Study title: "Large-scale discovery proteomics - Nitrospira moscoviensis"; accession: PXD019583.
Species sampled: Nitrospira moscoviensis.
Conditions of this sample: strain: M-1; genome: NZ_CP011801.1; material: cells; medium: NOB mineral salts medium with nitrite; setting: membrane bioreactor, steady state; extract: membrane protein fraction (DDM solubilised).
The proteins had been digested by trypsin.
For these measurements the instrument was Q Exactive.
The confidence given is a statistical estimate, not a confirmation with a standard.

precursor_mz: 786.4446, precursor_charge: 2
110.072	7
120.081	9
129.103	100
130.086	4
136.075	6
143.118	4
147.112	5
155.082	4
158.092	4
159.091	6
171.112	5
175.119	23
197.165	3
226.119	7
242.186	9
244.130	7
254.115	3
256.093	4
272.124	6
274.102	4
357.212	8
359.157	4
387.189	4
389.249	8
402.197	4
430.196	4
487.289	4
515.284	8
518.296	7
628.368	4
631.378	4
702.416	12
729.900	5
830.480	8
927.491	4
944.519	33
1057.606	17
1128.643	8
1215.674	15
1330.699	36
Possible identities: {"IKDSAINQALETIR": "99%"}
Monoisotopic mass: 1570.8679 Da
Error: +4.3 ppm
Cleavages seen: 12 of 13
Protein match: Protein translocase subunit SecD (secD, A0A0K2GGE0)
Residues: 148-161
Organism: Nitrospira moscoviensis
Fragment ions: 158.092 [y1-NH3]; 175.119 [y1]; 242.186 [b2]; 244.130 [KD internal]; 256.093 [DSA-H2O internal]; 274.102 [DSA internal]; 357.212 [b3]; 387.189 [DSAI internal]; 389.249 [y3]; 402.197 [KDSA internal]; 487.289 [a5]; 515.284 [b5]; 518.296 [y4]; 628.368 [b6]; 631.378 [y5]; 702.416 [y6]; 729.900 [y13++]; 830.480 [y7]; 927.491 [y8-NH3]; 944.519 [y8]; 1057.606 [y9]; 1128.643 [y10]; 1215.674 [y11]; 1330.699 [y12]